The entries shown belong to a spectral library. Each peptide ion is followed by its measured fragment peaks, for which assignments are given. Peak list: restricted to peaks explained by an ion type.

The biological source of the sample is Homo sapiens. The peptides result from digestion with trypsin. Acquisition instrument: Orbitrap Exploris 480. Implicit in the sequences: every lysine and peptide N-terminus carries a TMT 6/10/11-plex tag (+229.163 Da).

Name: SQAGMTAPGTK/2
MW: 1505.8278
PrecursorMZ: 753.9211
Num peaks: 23
230.170 98 intact tag
289.207 11 a1
317.202 25 b1
376.276 20 y1
417.265 14 a2
445.260 31 b2
477.323 10 y2
488.303 12 a3
516.297 16 b3
534.344 10 y3
573.319 36 b4
631.397 100 y4
676.365 19 a5
702.435 21 y5
704.360 38 b5
777.413 16 a6
787.396 12 b6-H2O
803.484 8 y6
805.408 45 b6
848.450 12 a7
876.445 24 b7
991.546 8 y8
1506.833 26 precursor
How sure: almost certain